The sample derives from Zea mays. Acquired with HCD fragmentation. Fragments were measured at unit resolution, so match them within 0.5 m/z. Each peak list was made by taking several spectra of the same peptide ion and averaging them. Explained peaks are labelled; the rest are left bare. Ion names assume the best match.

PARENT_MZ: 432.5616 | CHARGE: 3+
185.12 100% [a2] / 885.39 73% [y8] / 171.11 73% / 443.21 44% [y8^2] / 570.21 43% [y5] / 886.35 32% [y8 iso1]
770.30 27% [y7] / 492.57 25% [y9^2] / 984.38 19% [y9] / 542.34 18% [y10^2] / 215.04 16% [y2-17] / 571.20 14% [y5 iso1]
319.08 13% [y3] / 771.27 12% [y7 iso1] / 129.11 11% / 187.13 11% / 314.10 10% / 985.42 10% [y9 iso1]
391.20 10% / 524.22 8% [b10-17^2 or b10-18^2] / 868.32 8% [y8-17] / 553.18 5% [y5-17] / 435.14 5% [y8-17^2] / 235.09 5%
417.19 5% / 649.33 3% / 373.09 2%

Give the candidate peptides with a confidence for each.
  LVVVDEAHNSGR | 99%

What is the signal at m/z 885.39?
Identity of m/z 885.39: y8 - the last 8 residues (DEAHNSGR), charge 1+.

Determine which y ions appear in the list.
y3, y5, y7, y8, y9 and y10.

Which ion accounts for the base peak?
The signal at m/z 185.12 corresponds to a2, namely the first 2 residues (LV), charge 1+, minus CO.